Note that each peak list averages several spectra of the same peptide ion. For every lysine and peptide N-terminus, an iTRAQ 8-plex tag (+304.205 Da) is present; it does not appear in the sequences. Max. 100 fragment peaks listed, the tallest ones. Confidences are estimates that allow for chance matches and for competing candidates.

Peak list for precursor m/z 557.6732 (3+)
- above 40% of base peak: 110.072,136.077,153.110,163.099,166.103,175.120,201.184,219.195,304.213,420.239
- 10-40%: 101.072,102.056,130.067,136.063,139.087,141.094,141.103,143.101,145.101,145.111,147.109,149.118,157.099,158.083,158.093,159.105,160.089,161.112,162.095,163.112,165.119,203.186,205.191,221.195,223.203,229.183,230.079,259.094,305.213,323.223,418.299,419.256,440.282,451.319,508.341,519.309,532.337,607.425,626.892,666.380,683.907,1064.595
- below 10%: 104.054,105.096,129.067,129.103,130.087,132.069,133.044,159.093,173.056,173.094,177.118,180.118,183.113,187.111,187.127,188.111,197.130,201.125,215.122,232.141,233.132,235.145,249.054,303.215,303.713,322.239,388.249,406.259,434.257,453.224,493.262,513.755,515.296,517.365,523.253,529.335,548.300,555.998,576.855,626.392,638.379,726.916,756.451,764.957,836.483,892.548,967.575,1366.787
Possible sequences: {"DVFLGLDKR": "99%"}
Theoretical neutral mass: 1669.9977 Da
Bond coverage: 7 of 8
Protein match: Alanine--tRNA ligase (alaS, P00957)
Position in protein: 49-57
Order not fixed by the main ion series: L6-D7
Annotated peaks:
ion	m/z
y2(2+)	304.213
b1	420.239
y1	175.120
tag ion	305.213
b2	519.309
b3	666.380
y2	607.425
y1-NH3	158.093
b7	1064.595
y8(2+) M+1	626.892
y5	892.548
b5	836.483
y8(2+)	626.392
a3	638.379
y7(2+)	576.855

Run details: The sample was obtained from Escherichia coli. Peptides were fragmented with HCD.